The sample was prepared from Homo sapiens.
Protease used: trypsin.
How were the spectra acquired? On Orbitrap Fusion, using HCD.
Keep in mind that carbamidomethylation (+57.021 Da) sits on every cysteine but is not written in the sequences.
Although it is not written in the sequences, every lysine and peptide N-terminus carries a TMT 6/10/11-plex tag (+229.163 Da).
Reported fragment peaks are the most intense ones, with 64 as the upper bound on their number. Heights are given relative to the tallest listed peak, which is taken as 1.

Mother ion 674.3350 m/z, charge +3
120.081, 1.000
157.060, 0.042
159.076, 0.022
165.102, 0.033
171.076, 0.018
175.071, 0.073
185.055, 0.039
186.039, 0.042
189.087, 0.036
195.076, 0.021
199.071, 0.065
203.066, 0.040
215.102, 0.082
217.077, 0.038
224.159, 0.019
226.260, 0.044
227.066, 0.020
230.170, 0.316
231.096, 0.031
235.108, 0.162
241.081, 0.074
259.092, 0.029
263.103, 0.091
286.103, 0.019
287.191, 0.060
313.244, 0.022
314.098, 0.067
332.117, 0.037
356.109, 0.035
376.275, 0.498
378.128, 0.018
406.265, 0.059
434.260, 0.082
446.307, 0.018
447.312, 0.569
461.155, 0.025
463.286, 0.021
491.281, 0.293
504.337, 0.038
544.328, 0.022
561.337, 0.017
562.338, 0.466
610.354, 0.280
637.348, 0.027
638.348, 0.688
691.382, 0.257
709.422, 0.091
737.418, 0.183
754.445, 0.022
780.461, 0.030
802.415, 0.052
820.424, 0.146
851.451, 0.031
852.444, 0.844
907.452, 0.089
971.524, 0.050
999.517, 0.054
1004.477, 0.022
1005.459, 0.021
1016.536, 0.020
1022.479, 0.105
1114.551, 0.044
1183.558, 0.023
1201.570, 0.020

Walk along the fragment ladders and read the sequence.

A precursor at m/z 674.3350 with charge 3+ means a neutral mass of 2019.983 Da.

Take water plus a proton (19.018) as the start and read the y series from the C-terminus:
y1 376.275: +357.257 = K(+229.16)
y2 447.312: +71.037 = A
y3 562.338: +115.026 = D
y4 691.382: +129.044 = E
y5 820.424: +129.042 = E
y6 907.452: +87.028 = S
y7 1022.479: +115.027 = possibly D
Mass difference, last y ion to MH+: 998.51 = a gap (residues unknown)

b series read N-terminus first; origin at a proton (1.007):
b1 287.191: +286.184 = G with the terminal +229.16
b2 434.260: +147.069 = F
b3 491.281: +57.021 = G
b4 638.348: +147.067 = F
b5 737.418: +99.070 = V
b6 852.444: +115.026 = D
b7 999.517: +147.073 = F
b9 1201.570: +202.053 = perhaps D + S (order unknown)

From these steps alone: GFGFVDF(115.027 Da)SEEDAK.

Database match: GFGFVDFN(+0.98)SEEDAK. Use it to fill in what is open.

Gap 115.027 -> N(+0.98) (115.027)
Its calculated mass is 2019.983 Da, and the precursor gives 2019.983.

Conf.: near certain, 99%
Fragment assignments:
ion	m/z
immonium F	120.081
internal N(+0.98)S-28	175.071
internal N(+0.98)S-18	185.055
internal N(+0.98)S	203.066
internal VD	215.102
y2^2	224.159
cleaved tag	230.170
internal EE-28	231.096
internal DF-28	235.108
internal EE-18	241.081
internal EE	259.092
internal DF	263.103
b1	287.191
y1	376.275
internal DFN(+0.98)	378.128
a2	406.265
b2	434.260
y2	447.312
a3	463.286
b3	491.281
y3-18	544.328
y3	562.338
a4	610.354
b4	638.348
y4	691.382
a5	709.422
b5	737.418
y5-18	802.415
y5	820.424
b6	852.444
y6	907.452
a7	971.524
b7	999.517
y7-18	1004.477
y7-17	1005.459
y7	1022.479
b9-18	1183.558
b9	1201.570